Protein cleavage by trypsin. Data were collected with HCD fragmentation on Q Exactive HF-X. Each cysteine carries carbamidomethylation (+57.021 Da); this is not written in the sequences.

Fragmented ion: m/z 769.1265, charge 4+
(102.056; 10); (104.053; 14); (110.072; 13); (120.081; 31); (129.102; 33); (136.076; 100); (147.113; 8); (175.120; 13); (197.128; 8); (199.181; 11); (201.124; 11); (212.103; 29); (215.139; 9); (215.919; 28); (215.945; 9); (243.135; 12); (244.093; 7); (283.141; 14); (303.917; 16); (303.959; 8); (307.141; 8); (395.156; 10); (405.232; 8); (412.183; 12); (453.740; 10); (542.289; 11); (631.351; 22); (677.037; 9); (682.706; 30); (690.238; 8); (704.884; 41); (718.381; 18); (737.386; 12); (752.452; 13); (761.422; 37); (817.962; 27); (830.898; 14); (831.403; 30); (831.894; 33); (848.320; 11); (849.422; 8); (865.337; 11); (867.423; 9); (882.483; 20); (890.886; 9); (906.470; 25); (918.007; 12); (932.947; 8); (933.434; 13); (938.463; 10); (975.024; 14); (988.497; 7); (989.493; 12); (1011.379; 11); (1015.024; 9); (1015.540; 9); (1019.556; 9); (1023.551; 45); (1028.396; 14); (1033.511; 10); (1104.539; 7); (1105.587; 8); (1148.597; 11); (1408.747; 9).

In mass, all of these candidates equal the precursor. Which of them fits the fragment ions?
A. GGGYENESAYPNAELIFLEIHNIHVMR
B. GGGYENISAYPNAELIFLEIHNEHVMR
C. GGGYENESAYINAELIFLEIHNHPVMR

Option A.

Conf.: near certain, 99%
Peak labels:
imm(E)	102.056
imm(M)	104.053
imm(H)	110.072
imm(F)	120.081
imm(Y)	136.076
y1	175.120
int(PN)	212.103
int(EL-CO)	215.139
int(EL)	243.135
int(EN)	244.093
int(PNA)	283.141
y3	405.232
int(PNAE)	412.183
y7^2+	453.740
y4	542.289
y10^2+	631.351
y17^3+	682.706
b7-NH3	690.238
y11^2+	704.884
y12^2+	761.422
y13^2+	817.962
b9-NH3	848.320
b9	865.337
y14^2+	882.483
y7	906.470
y15^2+	918.007
y16^2+	975.024
b10-NH3	1011.379
y17-NH3^2+	1015.024
y8	1019.556
y17^2+	1023.551
b10	1028.396
y9	1148.597
y11	1408.747